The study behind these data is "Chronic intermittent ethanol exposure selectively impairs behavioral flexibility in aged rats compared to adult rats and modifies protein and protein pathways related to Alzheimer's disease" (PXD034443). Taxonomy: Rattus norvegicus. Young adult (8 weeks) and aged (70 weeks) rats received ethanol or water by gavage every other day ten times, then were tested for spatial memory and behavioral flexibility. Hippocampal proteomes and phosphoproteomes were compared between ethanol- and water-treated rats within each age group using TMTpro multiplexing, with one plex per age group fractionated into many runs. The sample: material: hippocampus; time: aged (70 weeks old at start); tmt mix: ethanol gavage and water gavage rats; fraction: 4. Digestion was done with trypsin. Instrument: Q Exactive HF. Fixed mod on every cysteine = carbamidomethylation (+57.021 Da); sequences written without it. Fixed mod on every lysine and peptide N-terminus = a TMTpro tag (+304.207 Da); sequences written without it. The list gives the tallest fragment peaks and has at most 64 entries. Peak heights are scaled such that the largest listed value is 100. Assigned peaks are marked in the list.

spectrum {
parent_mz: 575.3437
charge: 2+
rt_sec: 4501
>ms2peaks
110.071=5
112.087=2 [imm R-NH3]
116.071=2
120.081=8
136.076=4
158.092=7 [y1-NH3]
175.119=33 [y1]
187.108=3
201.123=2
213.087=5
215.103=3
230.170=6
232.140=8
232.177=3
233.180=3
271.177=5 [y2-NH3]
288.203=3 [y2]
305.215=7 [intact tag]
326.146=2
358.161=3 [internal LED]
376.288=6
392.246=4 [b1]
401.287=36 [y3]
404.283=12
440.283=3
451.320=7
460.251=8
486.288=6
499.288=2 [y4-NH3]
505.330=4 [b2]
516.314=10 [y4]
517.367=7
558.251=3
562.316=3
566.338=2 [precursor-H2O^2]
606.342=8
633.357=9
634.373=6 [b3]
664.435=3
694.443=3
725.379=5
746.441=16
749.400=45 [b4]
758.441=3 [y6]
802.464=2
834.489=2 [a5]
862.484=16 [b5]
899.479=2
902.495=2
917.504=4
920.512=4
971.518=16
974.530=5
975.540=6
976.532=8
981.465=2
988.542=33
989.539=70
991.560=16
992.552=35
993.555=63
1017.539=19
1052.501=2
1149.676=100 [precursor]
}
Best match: SLEDLLR, medium, 80%; else SLEDLIR, very low, 15%